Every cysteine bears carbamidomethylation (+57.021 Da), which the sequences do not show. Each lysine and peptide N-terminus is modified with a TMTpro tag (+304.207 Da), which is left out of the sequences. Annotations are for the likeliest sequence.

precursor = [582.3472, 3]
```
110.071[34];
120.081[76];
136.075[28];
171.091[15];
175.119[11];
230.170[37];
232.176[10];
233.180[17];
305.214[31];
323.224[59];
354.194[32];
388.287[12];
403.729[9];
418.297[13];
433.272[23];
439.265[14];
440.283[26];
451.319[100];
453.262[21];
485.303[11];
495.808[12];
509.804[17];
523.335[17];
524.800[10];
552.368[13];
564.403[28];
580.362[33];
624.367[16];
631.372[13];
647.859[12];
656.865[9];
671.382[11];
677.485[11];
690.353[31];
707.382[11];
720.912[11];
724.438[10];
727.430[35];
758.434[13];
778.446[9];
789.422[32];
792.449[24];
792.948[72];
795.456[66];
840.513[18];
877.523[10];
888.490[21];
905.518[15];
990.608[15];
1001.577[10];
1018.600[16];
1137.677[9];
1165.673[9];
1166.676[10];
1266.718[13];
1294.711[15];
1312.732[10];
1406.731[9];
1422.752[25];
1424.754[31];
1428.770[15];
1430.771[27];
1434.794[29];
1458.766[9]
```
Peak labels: 451.319 [y1], 580.362 [y2], 727.430 [y3], 840.513 [y4], 707.382 [b3], 354.194 [b3++], 403.729 [b4++], 905.518 [b5], 453.262 [b5++], 1018.600 [b6], 509.804 [b6++], 1165.673 [b7], 1294.711 [b8], 647.859 [b8++], 690.353 [b3-NH3], 789.422 [b4-NH3], 888.490 [b5-NH3], 1001.577 [b6-NH3], 877.523 [a5], 990.608 [a6], 1137.677 [a7], 1266.718 [a8], 120.081 [F immonium], 305.214 [whole tag], 1166.676 [b7 13C]
Proposed sequence: MRDVVLFEK - 99%
Mods: only the fixed ones; Formula: C67[13C]14H135N15[15N]4O20S; Calculated monoisotopic mass: 1744.0203 Da; Precursor error: -0.3 ppm; Intensity explained: 43%; Cleavages seen: 6 of 8; Precursor neutral mass: 1744.020 Da; Residues the ladder does not order: M1-D3

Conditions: The sample was prepared from Homo sapiens. Proteins were cut into peptides with trypsin. The instrument was Orbitrap Exploris 480, and the fragmentation method was HCD.